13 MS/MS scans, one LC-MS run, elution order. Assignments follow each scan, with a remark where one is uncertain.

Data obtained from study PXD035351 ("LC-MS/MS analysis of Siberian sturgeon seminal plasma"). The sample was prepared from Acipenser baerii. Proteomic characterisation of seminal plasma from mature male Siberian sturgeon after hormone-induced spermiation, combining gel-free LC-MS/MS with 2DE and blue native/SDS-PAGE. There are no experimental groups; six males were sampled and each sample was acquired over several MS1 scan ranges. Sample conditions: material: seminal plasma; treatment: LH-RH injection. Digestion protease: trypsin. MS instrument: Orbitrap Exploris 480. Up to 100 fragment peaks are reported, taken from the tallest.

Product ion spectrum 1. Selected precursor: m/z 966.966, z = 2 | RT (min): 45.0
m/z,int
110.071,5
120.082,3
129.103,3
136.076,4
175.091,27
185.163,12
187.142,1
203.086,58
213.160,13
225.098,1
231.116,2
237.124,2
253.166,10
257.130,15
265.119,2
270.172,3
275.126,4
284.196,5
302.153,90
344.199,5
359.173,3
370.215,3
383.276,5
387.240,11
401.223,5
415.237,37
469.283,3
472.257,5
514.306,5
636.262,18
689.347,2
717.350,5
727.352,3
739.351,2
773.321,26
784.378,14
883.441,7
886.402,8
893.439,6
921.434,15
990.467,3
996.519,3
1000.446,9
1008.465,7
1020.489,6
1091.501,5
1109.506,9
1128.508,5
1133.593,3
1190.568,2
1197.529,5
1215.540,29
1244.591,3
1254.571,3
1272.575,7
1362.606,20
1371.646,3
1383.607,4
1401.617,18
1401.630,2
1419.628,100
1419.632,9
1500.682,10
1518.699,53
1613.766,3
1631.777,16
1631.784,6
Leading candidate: AMVLVGFSQNLHHSTYE (confidence 99%)
Calculated monoisotopic mass: 1931.9200 Da
Protein: Serum albumin 2-like (alb2, A0AAD8GI69)
Position in protein: 47-63
Residues whose order the peaks leave open: A1-M2, H13-Y16
Peak labels: 110.07: imm. H, 120.08: imm. F, 136.08: imm. Y, 175.09: a2, 185.16: internal-VL-CO, 203.09: b2, 213.16: internal-VL, 225.10: internal-HS, 231.12: internal-MV, 237.12: internal-TY-CO, 265.12: internal-TY, 275.13: internal-HH, 302.15: b3, 344.20: internal-MVL, 387.24: a4, 415.24: b4, 514.31: b5, 636.26: y5, 773.32: y6, 886.40: y7, 893.44: b16^2+, 1000.45: y8, 1128.51: y9, 1197.53: y10-H2O, 1215.54: y10, 1362.61: y11, 1401.62: y12-H2O, 1419.63: y12, 1500.68: y13-H2O, 1518.70: y13, 1613.77: y14-H2O, 1631.78: y14

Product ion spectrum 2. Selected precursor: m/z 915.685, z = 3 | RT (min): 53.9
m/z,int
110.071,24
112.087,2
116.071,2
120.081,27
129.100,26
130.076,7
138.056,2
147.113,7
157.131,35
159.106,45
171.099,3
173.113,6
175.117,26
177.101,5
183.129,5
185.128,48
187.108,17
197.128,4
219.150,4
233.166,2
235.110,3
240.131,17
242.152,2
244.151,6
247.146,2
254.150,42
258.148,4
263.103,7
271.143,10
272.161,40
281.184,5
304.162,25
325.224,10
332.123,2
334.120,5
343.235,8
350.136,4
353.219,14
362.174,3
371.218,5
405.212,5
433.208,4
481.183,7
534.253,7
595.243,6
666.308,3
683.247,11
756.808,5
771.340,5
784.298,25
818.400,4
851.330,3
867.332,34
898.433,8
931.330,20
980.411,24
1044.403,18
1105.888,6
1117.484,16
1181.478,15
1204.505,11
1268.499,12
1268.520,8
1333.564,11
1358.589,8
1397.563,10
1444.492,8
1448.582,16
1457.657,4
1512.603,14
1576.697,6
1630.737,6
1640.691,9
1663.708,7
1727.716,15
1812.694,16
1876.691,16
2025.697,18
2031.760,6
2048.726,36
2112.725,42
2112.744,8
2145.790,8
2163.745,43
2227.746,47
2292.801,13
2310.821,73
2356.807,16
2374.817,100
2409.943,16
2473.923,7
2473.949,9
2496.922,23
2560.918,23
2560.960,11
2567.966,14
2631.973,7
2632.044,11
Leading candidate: IASVFESC[+47.9847]C[+45.9877]SKDESHLMTC[+45.9877]TEER (confidence 65%)
Peak labels: 110.07: imm. H, 112.09: imm. R-NH3, 120.08: imm. F, 157.13: a2, 175.12: y1, 185.13: b2, 254.15: b3-H2O, 272.16: b3, 304.16: y2, 353.22: b4-H2O, 405.21: internal-ASVF, 433.21: y3, 534.25: y4, 683.25: y5, 784.30: y6, 1105.89: y18-NH3^2+, 1812.69: b16-H2O, 2227.75: y18, 2356.81: y19-H2O, 2374.82: y19, 2473.92: y20, 2560.96: y21, 2631.97: y22

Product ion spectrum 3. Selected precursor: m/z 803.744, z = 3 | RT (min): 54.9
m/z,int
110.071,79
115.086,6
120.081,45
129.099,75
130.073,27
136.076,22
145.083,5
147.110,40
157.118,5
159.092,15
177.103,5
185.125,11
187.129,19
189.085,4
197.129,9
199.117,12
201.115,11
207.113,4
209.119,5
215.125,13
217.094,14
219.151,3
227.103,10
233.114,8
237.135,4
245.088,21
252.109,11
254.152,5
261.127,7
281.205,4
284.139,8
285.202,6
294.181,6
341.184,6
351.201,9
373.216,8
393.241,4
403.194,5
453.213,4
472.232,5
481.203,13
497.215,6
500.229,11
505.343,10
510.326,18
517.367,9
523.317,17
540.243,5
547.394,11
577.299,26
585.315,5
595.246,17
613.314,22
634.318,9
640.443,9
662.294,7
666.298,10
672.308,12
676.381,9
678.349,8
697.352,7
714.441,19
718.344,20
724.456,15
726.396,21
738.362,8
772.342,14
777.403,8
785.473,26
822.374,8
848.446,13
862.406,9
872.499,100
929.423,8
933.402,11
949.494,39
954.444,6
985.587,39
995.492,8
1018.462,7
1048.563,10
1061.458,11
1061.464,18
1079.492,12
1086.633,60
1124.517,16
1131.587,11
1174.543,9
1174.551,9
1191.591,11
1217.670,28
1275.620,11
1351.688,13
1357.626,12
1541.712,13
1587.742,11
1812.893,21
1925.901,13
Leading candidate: Q[+0.9840]KTTM[+15.9949]TNEQLMTISAGFHLLK (confidence 40%); QKTTM[+15.9949]TN[+0.9840]EQLMTISAGFHLLK (confidence 40%)
The doubt is over which residue is modified.
Peak labels, assuming the first: 110.07: imm. H, 120.08: imm. F, 147.11: y1, 341.18: b3-H2O, 393.24: y7^2+, 540.24: b9^2+, 662.29: b11^2+, 714.44: y6, 785.47: y7, 822.37: b7, 872.50: y8, 933.40: b8-H2O, 985.59: y9, 1061.46: b9-H2O, 1086.63: y10, 1131.59: y20-H2O^2+, 1174.54: b10-H2O, 1217.67: y11

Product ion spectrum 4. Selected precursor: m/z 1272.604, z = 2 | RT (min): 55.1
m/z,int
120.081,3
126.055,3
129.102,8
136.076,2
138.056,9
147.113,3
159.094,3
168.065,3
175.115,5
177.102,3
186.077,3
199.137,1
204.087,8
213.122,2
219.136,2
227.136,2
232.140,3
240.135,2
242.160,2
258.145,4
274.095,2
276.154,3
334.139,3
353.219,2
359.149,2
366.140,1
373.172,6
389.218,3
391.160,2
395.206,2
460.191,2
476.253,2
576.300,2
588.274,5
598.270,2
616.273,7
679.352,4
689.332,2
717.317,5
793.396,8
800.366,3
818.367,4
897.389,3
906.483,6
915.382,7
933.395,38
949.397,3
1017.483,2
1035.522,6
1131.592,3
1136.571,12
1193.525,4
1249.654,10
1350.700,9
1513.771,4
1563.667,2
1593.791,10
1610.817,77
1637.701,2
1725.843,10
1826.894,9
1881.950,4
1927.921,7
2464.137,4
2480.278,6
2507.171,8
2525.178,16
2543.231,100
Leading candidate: KEDGWTTDPYTLTEINGNLYGR picked at isotope +1 (confidence 99%)
Calculated monoisotopic mass: 2542.1976 Da
Residues whose order the peaks leave open: K1-E2, G4-W5, G17-L19, G21-R22
Peak labels: 136.08: imm. Y, 159.09: imm. W, 232.14: y2, 240.14: b2-H2O, 258.15: b2, 373.17: b3, 395.21: y3, 576.30: internal-PYTLT, 588.27: a5, 616.27: b5, 679.35: y6, 717.32: b6, 793.40: y7, 818.37: b7, 906.48: y8, 915.38: b8-H2O, 933.40: b8, 1035.52: y9, 1136.57: y10, 1249.65: y11, 1350.70: y12, 1513.77: y13, 1593.79: y14-NH3, 1610.82: y14, 1725.84: y15, 1826.89: y16

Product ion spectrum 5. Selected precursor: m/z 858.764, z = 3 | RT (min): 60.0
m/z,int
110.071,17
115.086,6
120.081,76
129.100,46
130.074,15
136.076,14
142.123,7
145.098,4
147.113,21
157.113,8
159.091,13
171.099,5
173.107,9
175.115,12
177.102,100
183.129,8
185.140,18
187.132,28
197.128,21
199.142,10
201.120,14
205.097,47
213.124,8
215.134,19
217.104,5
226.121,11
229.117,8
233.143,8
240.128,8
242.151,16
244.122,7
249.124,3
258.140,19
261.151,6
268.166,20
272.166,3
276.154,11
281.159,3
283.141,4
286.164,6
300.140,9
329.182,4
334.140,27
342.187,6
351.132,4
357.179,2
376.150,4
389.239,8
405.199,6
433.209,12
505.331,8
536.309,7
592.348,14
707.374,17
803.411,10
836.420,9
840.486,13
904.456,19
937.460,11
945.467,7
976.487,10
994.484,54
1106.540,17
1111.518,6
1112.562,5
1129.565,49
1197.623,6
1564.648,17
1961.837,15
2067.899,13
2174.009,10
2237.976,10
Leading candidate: ITALDGKPYDVM[+15.9949]FIGTENGFLQ[+0.9840]K (confidence 85%)
Calculated monoisotopic mass: 2573.2723 Da
Residues whose order the peaks leave open: I1-I14, N18-G19
Peak labels: 120.08: imm. F, 136.08: imm. Y, 147.11: y1, 197.13: b2-H2O, 268.17: b3-H2O, 276.15: y2, 357.18: internal-ALDG, 376.15: internal-PYD, 389.24: y3, 536.31: y4, 707.37: y6, 836.42: y7, 937.46: y8, 994.48: y9

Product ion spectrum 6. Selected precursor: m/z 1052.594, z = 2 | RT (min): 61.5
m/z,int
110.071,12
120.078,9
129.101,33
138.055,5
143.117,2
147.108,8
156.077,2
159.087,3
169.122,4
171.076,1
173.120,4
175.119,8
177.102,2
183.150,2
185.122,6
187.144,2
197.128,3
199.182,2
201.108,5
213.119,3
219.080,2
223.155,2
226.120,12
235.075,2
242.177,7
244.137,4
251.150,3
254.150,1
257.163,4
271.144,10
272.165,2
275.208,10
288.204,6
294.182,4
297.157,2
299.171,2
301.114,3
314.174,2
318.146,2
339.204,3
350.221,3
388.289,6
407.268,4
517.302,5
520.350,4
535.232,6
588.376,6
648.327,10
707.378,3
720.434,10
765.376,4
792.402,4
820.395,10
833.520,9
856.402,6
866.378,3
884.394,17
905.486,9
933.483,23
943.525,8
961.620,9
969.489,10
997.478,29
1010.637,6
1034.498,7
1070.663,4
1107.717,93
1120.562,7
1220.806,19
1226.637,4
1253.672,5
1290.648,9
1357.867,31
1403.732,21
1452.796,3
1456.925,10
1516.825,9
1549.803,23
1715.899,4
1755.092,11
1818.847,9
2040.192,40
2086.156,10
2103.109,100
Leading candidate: M[+15.9949]SN[+0.9840]GQLVHLPPVILAELKK (confidence 95%)
Calculated monoisotopic mass: 2103.1762 Da
Residues whose order the peaks leave open: M1-S2, G4-L6, P10-V12, A15-E16
Peak labels: 110.07: imm. H, 129.10: y1-H2O, 171.08: b2-CH4SO, 235.08: b2, 275.21: y2, 294.18: internal-PPV, 299.17: internal-GQL, 301.11: internal-N[+0.9840]GQ, 314.17: internal-LAE, 350.22: internal-LVH, 388.29: y3, 407.27: internal-LPPV, 520.35: internal-PPVIL, 588.38: y5, 820.40: b8-CH4SO, 856.40: a8, 866.38: b8-H2O, 884.39: b8, 933.48: b9-CH4SO, 969.49: a9, 997.48: b9, 1107.72: y10, 1220.81: y11, 1290.65: b12, 1357.87: y12, 1403.73: b13, 1456.93: y13, 1516.83: b14, 1755.09: y16

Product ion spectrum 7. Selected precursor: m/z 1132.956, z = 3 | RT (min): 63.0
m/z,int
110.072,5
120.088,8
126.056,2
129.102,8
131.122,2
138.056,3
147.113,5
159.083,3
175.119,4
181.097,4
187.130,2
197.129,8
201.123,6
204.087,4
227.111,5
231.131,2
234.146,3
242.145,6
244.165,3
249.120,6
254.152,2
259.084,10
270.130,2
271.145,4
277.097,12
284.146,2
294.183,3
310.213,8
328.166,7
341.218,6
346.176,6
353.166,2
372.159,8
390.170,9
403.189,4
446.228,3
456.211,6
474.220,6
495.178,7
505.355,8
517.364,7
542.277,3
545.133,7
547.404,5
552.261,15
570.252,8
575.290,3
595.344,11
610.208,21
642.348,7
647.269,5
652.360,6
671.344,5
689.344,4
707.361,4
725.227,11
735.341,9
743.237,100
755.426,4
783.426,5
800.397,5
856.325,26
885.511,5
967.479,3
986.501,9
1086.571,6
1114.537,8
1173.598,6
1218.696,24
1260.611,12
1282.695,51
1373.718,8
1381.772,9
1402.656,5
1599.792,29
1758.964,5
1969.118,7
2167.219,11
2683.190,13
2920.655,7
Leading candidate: SLSDAPVLIETTPTPIYTLVPVTM[+15.9949]QHANIKK picked at isotope +3 (confidence 90%)
Calculated monoisotopic mass: 3392.8265 Da
Protein: Complement component C9 (EOD39_8751, A0A444U2P1)
Position in protein: 510-540
Residues whose order the peaks leave open: S1-L2, S3-D4, P6-L8, I9-T12, P13-T14, P15-I16, Y17-L19, P21-V22, T23-K30
Peak labels: 110.07: imm. H, 129.10: y1-H2O, 147.11: y1, 201.12: b2, 403.19: b4, 446.23: a5, 456.21: b5-H2O, 474.22: b5, 783.43: b8, 1086.57: y9, 1218.70: y11-CH4SO, 1282.70: y11, 1381.77: y12, 1758.96: y15, 1969.12: y17, 2167.22: y19, 2920.66: y26

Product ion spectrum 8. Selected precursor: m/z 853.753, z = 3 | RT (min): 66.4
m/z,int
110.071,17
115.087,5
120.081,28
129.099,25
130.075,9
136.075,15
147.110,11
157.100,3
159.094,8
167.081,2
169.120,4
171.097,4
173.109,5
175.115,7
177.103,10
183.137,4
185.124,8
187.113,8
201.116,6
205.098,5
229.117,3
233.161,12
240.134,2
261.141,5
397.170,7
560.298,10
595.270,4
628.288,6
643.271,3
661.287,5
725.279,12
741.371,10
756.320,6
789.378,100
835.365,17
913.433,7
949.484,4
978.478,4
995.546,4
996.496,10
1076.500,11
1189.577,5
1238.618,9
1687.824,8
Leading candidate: RMPQDLPSALEMLYADHNEISK picked at isotope +1 (confidence 90%)
Calculated monoisotopic mass: 2557.2305 Da
Protein: Lumican (EOD39_10952, A0A444TWM7)
Position in protein: 589-610
Residues whose order the peaks leave open: R1-D5, P7-A9, L10-E11, A15-S21
Peak labels: 110.07: imm. H, 136.08: imm. Y, 147.11: y1, 628.29: b5, 741.37: b6, 913.43: y8, 978.48: b9-H2O, 996.50: b9, 1076.50: y9, 1189.58: y10, 1238.62: b11

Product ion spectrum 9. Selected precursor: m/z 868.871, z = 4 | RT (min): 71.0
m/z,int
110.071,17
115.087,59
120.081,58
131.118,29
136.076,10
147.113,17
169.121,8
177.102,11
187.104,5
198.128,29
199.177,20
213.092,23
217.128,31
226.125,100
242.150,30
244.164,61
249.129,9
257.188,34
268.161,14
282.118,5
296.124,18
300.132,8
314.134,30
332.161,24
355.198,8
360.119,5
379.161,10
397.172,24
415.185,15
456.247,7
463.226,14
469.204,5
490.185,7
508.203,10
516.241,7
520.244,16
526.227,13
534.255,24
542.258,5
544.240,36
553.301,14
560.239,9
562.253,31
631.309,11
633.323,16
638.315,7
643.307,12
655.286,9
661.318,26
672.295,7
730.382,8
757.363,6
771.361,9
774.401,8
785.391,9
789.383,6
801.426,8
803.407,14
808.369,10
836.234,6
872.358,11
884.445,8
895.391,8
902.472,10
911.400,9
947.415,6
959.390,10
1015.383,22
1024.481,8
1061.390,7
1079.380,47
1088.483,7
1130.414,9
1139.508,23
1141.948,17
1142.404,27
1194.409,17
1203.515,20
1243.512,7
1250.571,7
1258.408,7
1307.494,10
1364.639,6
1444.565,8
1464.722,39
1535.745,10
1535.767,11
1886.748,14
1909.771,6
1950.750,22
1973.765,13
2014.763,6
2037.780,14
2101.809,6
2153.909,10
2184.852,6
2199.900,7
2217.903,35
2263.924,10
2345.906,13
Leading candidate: IQPDTTFVPQPFSPDMFHLDPDM[+31.9898]C[+45.9877]DM[+15.9949]EPK (confidence 25%); IQPDTTFVPQPFSPDM[+31.9898]FHLDPDMC[+45.9877]DM[+15.9949]EPK (confidence 10%)
The doubt is over which residue is modified.
Peak labels, assuming the first: 110.07: imm. H, 120.08: imm. F, 147.11: y1, 242.15: b2, 244.16: y2, 355.20: y3-H2O, 456.25: y4-CH4SO, 520.24: y4, 638.32: b6-H2O, 785.39: b7-H2O, 803.41: b7, 884.45: b8-H2O, 902.47: b8, 1950.75: y16-CH4SO, 2014.76: y16, 2037.78: y17-CH4SO, 2101.81: y17, 2184.85: y18-CH4SO, 2345.91: y19

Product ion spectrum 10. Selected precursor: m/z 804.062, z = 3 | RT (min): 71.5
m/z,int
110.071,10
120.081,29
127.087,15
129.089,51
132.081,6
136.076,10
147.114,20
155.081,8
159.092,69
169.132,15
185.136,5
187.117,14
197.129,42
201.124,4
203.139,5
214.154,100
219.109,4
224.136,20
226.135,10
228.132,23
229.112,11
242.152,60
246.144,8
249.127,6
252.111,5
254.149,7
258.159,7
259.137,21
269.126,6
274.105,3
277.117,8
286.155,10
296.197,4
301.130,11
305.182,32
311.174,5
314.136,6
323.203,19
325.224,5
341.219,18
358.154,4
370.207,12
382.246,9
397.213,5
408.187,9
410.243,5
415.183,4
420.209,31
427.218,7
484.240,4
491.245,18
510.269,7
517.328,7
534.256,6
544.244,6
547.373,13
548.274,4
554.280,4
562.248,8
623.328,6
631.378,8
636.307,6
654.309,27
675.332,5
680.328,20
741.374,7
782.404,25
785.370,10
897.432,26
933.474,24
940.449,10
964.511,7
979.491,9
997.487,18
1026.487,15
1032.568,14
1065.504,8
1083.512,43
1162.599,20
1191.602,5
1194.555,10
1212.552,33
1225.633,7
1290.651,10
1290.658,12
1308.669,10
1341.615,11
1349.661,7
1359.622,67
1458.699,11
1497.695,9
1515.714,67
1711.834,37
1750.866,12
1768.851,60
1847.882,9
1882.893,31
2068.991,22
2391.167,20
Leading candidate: QIVWNGPVGVFEWDKYAN[+0.9840]GTK picked at isotope +1 (confidence 90%)
Calculated monoisotopic mass: 2408.1801 Da
Residues whose order the peaks leave open: Q1-I2, P7-V8, G19-T20
Peak labels: 120.08: imm. F, 127.09: internal-GP-CO, 136.08: imm. Y, 147.11: y1, 155.08: internal-GP, 159.09: imm. W, 169.13: internal-PV-CO, 197.13: internal-PV, 214.15: a2, 242.15: b2, 254.15: internal-GPV, 258.16: internal-VW-CO, 269.13: internal-NGP, 274.11: internal-N[+0.9840]GT, 277.12: internal-FE, 286.16: internal-VW, 301.13: internal-WN, 305.18: y3, 311.17: internal-GPVG, 341.22: b3, 358.15: internal-WNG, 420.21: y4, 491.25: y5, 510.27: b4-NH3, 623.33: b5-H2O, 654.31: y6, 782.40: y7, 897.43: y8, 1026.49: y18-NH3^2+, 1032.57: b10-H2O, 1065.50: y9-H2O, 1083.51: y9, 1194.56: y10-H2O, 1212.55: y10, 1308.67: b12-H2O, 1341.62: y11-H2O, 1359.62: y11, 1458.70: y12, 1497.70: y13-H2O, 1515.71: y13, 1711.83: y15, 1768.85: y16, 1882.89: y17, 2068.99: y18

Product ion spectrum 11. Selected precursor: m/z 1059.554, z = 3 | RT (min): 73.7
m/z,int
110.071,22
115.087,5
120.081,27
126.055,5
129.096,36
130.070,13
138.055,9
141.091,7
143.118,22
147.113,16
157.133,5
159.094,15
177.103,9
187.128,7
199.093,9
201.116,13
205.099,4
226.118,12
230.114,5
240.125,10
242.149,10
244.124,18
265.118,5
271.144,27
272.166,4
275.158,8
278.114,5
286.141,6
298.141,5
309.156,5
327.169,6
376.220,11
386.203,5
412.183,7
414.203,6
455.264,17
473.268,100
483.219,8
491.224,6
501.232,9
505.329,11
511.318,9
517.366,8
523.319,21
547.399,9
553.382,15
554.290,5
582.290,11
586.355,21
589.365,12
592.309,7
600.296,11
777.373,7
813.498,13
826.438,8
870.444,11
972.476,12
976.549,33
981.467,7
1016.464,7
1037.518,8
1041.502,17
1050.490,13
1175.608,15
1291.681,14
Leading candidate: AVDQSVILM[+15.9949]EPDKELTVDTVYNLLPTQK picked at isotope +1 (confidence 80%); AVDQSVILMEP[+15.9949]DKELTVDTVYNLLPTQK picked at isotope +1 (confidence 5%)
The doubt is over which residue is modified.
Protein: Alpha-2-macroglobulin-like protein 1 isoform X1 (A2ML1, A0AAD8CDQ7)
Position in protein: 602-629
Peak labels, assuming the first: 143.12: a2, 147.11: y1, 286.14: b3, 309.16: internal-PTQ-H2O, 327.17: internal-PTQ, 376.22: y3, 386.20: a4, 414.20: b4, 455.26: y4-H2O, 473.27: y4, 483.22: b5-H2O, 501.23: b5, 582.29: b6-H2O, 586.36: y5, 600.30: b6, 777.37: b14-H2O^2+, 813.50: y7, 976.55: y8, 1175.61: y20^2+, 1291.68: y11

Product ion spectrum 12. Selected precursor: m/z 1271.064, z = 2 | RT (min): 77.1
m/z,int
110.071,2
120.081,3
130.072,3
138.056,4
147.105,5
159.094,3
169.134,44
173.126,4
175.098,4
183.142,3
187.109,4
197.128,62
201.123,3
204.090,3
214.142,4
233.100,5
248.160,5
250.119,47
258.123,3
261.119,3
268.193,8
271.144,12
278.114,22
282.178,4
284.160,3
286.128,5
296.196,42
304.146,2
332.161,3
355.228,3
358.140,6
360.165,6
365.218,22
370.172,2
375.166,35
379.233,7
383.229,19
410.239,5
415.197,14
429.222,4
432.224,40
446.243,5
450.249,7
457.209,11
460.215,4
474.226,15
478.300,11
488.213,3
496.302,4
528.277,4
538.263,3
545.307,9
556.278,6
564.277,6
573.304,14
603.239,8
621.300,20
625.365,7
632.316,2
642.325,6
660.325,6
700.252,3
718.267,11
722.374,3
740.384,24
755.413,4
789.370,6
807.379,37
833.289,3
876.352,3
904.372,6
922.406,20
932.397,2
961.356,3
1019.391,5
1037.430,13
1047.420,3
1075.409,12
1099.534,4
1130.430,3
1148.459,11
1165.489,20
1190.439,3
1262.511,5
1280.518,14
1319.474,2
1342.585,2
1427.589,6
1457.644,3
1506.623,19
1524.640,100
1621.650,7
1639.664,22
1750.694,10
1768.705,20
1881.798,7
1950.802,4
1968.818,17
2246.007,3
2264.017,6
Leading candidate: NYPVVSIEDPFDQDDWGNW[+15.9949]TK (confidence 75%)
Peak labels: 120.08: imm. F, 159.09: imm. W, 169.13: internal-PV-CO, 187.11: internal-VS, 197.13: internal-PV, 201.12: internal-SI, 248.16: y2, 250.12: a2, 278.11: b2, 296.20: internal-PVV, 358.14: b3-NH3, 375.17: b3, 383.23: internal-PVVS, 432.22: y3-H2O, 457.21: b4-NH3, 488.21: internal-PFDQ, 545.31: a5, 556.28: b5-NH3, 564.28: y4, 573.30: b5, 603.24: internal-PFDQD, 621.30: y5, 642.33: b6-H2O, 718.27: internal-PFDQDD, 755.41: b7-H2O, 789.37: y6-H2O, 807.38: y6, 876.35: y14-NH3^2+, 922.41: y7, 932.40: y15-H2O^2+, 1037.43: y8, 1148.46: y9-NH3, 1165.49: y9, 1262.51: y10-H2O, 1280.52: y10, 1427.59: y11, 1506.62: y12-H2O, 1524.64: y12, 1621.65: y13-H2O, 1639.66: y13, 1750.69: y14-H2O, 1768.71: y14, 1881.80: y15, 1950.80: y16-H2O, 1968.82: y16, 2246.01: y19-H2O, 2264.02: y19

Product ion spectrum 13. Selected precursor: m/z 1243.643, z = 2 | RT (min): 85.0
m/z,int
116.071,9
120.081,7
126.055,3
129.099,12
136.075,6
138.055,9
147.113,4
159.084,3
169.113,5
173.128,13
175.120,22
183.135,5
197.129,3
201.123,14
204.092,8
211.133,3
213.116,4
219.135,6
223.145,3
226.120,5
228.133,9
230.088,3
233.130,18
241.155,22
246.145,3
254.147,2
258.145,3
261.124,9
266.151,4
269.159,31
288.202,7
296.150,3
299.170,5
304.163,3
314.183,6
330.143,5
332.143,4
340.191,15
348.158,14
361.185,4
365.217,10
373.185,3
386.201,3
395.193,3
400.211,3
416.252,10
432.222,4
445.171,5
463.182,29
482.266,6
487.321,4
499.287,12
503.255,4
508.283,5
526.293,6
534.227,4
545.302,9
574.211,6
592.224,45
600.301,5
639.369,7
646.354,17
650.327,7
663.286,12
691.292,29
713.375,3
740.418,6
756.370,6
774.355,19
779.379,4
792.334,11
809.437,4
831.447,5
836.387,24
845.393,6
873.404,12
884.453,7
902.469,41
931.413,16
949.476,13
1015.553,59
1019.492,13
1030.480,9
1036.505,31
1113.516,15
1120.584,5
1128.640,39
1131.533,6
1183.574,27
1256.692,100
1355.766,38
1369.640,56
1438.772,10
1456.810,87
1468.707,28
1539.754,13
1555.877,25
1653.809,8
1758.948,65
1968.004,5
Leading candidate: [+26.0157]-ELAPYSDEVTVQILQQTEQLR (confidence 85%)
Calculated monoisotopic mass: 2485.2700 Da
Protein: Apolipoprotein A-I (EOD39_20374, A0A444UVN0)
Position in protein: 106-126
Residues whose order the peaks leave open: E1-A3, P4-Y5, S6-E8, E18-Q19
Peak labels: 136.08: imm. Y, 175.12: y1, 241.16: a2, 288.20: y2, 330.14: internal-PYS-H2O, 340.19: b3, 348.16: internal-PYS, 463.18: internal-PYSD, 545.30: y4, 592.22: internal-PYSDE, 600.30: b5, 646.35: y5, 691.29: internal-PYSDEV, 884.45: y7-H2O, 902.47: y7, 931.41: b8, 1015.55: y8, 1030.48: b9, 1113.52: b10-H2O, 1128.64: y9, 1131.53: b10, 1256.69: y10, 1355.77: y11, 1456.81: y12, 1555.88: y13